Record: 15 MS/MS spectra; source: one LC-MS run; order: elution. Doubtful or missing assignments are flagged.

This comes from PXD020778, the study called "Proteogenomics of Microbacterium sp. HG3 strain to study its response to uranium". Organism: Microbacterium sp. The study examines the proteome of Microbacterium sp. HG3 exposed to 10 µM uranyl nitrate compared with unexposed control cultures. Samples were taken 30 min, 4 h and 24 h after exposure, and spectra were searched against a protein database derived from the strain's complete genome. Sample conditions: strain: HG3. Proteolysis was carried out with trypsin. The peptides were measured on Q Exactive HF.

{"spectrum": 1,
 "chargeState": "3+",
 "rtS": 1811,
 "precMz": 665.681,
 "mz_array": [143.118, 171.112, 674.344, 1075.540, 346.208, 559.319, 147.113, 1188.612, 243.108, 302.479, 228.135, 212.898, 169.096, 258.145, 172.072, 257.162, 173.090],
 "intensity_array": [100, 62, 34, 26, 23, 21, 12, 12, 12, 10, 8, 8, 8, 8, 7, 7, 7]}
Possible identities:
1) GLSSTTALLAHRTM(ox)SASFK 0.35
2) VAGNLQSHLTSNVNNVAQK via the M+1 peak 0.30
Peak identities (first sequence): 143.118 = a2; 147.113 = y1; 171.112 = b2; 173.090 = internal TA; 258.145 = b3

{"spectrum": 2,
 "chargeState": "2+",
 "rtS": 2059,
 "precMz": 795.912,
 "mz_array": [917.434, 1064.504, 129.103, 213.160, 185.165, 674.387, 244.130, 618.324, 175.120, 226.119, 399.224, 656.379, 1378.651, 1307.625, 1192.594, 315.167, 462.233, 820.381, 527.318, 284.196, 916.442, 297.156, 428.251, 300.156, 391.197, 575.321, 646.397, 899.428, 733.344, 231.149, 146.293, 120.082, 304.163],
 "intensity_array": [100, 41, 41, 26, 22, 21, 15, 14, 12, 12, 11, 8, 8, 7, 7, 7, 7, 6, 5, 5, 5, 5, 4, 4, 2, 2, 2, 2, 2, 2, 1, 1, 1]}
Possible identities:
1) HQRHDSRVEASLR 0.35
2) VLADKFPSDTNVQR via the M+1 peak 0.30
Peak identities (first sequence): 175.120 = y1; 300.156 = internal VEA; 575.321 = y5; 656.379 = y6-H2O; 674.387 = y6; 899.428 = b7-H2O; 917.434 = b7

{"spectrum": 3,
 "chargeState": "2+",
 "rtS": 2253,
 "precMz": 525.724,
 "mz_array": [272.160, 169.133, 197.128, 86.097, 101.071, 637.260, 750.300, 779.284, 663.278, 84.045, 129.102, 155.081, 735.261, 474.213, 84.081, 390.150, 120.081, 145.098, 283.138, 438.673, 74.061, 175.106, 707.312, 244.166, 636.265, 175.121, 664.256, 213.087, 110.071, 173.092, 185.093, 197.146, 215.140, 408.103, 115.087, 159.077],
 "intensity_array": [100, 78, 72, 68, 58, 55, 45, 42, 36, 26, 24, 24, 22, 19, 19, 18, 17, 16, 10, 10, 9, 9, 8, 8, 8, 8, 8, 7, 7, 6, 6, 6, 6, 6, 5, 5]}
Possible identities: none found

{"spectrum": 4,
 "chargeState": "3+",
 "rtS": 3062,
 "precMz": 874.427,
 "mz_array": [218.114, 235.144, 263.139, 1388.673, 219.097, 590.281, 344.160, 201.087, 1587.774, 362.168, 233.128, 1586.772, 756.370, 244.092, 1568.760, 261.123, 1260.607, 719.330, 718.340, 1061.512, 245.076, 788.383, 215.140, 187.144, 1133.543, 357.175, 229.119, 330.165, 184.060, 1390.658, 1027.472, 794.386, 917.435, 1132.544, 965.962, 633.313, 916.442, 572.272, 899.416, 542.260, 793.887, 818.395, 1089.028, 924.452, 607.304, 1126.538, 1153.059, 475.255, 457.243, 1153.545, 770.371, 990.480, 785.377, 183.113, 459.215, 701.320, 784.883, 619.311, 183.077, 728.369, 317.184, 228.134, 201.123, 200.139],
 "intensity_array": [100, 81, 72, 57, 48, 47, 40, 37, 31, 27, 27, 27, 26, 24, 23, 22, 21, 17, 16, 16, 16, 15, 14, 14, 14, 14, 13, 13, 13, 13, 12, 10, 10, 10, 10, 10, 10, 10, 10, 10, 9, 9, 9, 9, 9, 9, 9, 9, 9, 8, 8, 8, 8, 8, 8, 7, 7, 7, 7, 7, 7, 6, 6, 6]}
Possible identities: no reliable match

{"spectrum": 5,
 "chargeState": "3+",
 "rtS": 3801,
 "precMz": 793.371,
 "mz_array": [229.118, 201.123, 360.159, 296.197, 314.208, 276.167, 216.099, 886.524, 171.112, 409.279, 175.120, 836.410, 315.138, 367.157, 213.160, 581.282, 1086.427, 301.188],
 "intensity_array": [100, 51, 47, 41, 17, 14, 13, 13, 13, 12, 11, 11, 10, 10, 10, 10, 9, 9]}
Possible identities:
1) DLMIPTPEC(cam)TREDGSIASETR 0.60
Peak identities: 175.120 = y1; 201.123 = a2; 229.118 = b2; 276.167 = y2; 360.159 = b3

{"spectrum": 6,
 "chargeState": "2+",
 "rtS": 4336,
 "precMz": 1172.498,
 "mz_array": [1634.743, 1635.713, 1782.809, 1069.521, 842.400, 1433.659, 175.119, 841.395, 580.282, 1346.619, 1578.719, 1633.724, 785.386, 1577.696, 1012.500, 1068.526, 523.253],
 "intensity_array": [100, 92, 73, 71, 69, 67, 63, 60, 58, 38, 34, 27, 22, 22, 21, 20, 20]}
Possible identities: unknown

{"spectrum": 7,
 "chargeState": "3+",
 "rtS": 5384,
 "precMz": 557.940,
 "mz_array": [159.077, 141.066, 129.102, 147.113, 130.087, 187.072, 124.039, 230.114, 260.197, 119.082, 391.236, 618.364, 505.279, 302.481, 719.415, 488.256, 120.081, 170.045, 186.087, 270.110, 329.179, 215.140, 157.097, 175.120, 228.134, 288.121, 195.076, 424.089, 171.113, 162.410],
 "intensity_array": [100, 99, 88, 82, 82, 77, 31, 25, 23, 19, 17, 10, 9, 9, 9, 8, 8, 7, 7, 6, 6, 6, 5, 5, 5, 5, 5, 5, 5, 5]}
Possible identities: unidentified

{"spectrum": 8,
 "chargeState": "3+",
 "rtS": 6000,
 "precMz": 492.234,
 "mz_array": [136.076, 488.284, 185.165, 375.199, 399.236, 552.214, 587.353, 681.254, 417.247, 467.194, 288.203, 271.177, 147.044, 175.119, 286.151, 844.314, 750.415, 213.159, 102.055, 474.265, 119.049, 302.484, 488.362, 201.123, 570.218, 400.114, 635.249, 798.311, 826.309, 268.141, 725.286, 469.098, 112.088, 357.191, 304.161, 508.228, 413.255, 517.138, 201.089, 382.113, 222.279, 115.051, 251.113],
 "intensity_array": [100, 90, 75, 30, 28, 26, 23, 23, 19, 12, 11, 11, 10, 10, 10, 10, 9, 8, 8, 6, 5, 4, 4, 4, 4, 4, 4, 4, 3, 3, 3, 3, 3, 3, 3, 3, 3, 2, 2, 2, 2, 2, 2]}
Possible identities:
1) (ac)-SIEEEDELAELR 0.75
Peak identities: 102.055 = a1; 112.088 = immonium R-NH3; 175.119 = y1; 271.177 = y2-NH3; 288.203 = y2; 357.191 = y6-NH3++; 399.236 = y3-H2O; 417.247 = y3; 488.284 = y4

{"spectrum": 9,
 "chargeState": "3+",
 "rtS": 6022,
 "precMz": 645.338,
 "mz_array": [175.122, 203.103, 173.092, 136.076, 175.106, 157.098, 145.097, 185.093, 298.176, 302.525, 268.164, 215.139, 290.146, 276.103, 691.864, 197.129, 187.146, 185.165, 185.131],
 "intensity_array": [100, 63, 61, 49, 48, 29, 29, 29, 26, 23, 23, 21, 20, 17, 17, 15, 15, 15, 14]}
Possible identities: unassigned

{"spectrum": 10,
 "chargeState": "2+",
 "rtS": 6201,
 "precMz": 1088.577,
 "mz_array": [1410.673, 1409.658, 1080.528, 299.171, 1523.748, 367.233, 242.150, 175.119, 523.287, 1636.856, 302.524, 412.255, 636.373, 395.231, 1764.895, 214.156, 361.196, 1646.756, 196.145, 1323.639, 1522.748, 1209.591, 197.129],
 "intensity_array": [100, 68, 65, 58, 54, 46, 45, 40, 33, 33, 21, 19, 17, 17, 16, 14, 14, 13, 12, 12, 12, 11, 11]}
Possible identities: no peptide assigned
Some peaks fit a peptide that may have been co-isolated: QLGIQLISNQPQYSMLWR/2 at m/z 1088.08, with 175.119 = y1; 242.150 = b2; 299.171 = b3; 361.196 = y2; 412.255 = b4; 1080.528 = y8; 1409.658 = y11; 1522.748 = y12

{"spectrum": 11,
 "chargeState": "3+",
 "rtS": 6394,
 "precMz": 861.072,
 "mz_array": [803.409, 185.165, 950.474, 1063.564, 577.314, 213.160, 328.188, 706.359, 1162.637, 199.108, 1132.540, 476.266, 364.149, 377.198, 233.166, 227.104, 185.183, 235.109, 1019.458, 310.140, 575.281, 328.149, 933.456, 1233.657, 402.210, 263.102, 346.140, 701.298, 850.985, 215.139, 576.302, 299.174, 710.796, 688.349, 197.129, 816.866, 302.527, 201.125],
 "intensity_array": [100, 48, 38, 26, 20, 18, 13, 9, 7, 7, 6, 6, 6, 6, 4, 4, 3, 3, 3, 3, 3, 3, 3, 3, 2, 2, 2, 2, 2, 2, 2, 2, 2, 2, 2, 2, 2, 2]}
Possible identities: no reliable match

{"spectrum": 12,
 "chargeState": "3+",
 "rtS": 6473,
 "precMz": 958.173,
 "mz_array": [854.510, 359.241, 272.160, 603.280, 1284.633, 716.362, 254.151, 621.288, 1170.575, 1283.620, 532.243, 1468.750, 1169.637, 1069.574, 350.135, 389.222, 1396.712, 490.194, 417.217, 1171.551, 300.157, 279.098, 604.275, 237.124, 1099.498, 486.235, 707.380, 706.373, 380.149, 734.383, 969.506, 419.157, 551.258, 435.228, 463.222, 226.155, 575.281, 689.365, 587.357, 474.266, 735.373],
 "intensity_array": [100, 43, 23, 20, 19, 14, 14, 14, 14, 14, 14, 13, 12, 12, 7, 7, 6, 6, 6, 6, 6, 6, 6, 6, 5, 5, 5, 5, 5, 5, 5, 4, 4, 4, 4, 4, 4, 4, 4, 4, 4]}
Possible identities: no confident match
Some peaks fit a peptide that may have been co-isolated: LGTYDAIIAAAADRSPDSIDPAVLDALR/3 at m/z 957.50, with 272.160 = b3; 359.241 = y3; 474.266 = y4; 621.288 = b6; 854.510 = y8

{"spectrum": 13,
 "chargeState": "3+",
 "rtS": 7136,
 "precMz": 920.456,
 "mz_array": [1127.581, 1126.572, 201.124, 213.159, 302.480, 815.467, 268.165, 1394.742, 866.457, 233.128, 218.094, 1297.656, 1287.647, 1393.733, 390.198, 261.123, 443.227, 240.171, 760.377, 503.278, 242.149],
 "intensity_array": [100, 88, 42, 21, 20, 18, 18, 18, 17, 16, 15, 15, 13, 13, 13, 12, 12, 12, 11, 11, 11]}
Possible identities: no reliable match

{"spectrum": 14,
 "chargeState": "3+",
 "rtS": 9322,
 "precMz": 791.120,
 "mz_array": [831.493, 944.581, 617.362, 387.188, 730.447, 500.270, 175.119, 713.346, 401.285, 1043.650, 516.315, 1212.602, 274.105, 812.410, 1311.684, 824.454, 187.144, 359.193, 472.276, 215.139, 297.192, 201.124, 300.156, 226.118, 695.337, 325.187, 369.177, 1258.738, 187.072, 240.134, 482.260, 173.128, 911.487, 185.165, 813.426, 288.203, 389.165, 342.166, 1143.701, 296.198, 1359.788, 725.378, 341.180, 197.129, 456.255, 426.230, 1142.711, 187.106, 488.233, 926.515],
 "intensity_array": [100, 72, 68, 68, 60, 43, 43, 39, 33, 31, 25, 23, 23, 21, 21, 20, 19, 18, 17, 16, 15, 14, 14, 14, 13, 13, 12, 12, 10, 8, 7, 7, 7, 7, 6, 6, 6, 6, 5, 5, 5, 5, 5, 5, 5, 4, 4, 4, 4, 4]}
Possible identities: no reliable match

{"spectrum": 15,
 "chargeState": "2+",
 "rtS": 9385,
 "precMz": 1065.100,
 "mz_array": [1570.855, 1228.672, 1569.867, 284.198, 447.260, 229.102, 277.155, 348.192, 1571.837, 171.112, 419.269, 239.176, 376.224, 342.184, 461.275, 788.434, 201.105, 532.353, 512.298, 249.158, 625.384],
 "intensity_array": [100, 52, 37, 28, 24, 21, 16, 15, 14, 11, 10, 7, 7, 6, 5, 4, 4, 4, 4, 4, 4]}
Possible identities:
1) VAIYLPMIPEAIASMLAVAR 0.65
2) VALYLPMIPEAIASMLAVAR 0.25
Peak identities (first sequence): 171.112 = b2; 201.105 = internal PM-CO; 229.102 = internal PM; 249.158 = internal IY-CO; 277.155 = internal IY; 284.198 = b3; 342.184 = internal LPM; 348.192 = internal AIY; 447.260 = b4; 461.275 = internal AIYL; 788.434 = b7; 1228.672 = y12; 1569.867 = y15